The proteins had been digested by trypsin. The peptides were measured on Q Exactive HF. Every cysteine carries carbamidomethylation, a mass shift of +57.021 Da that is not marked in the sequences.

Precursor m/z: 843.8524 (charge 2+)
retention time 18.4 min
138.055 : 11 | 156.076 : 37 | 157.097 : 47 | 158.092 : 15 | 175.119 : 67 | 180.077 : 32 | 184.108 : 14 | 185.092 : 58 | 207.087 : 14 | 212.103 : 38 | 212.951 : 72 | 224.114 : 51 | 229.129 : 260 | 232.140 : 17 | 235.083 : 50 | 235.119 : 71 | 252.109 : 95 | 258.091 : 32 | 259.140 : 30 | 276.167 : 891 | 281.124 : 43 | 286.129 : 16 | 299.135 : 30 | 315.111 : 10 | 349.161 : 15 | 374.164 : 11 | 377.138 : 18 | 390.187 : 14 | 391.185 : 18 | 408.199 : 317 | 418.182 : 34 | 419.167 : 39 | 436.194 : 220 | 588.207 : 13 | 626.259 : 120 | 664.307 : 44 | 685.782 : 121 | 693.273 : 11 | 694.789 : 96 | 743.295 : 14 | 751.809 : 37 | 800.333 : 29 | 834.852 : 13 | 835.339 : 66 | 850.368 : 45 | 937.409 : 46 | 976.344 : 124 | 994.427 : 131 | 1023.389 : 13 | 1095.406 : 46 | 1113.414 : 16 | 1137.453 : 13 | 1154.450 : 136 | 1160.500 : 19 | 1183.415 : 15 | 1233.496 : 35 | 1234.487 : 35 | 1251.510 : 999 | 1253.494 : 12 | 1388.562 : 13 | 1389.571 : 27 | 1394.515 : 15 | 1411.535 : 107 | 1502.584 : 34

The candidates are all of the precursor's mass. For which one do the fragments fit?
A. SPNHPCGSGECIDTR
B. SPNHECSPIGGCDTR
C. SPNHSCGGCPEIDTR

Chosen: A (SPNHPCGSGECIDTR). The b and y ion matches total 22 for A, 13 for B and 14 for C.

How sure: secure, 99%
What each peak is: {"157.10": "a(2)", "158.09": "y(1)-NH3", "175.12": "y(1)", "184.11": "int PN-CO", "185.09": "b(2)", "212.10": "int PN", "224.11": "int NH-CO", "235.12": "int HP", "252.11": "int NH", "258.09": "int PC", "259.14": "y(2)-NH3", "276.17": "y(2)", "281.12": "b(3)-H2O", "299.14": "b(3)", "315.11": "int PCG", "349.16": "int PNH", "374.16": "y(3)-NH3", "408.20": "a(4)", "418.18": "b(4)-H2O", "419.17": "b(8)++", "436.19": "b(4)", "588.21": "int PCGSGE", "626.26": "y(11)++", "664.31": "y(5)", "685.78": "y(12)-H2O++", "693.27": "b(6)", "694.79": "y(12)++", "743.30": "y(13)-NH3++", "751.81": "y(13)++", "800.33": "y(14)++", "834.85": "precursor-H2O++", "835.34": "precursor-NH3++", "850.37": "y(7)", "937.41": "y(8)", "994.43": "y(9)", "1023.39": "b(10)", "1154.45": "y(10)", "1183.42": "b(11)", "1233.50": "y(11)-H2O", "1234.49": "y(11)-NH3", "1251.51": "y(11)", "1388.56": "y(12)", "1394.52": "b(13)-NH3", "1411.54": "b(13)", "1502.58": "y(13)"}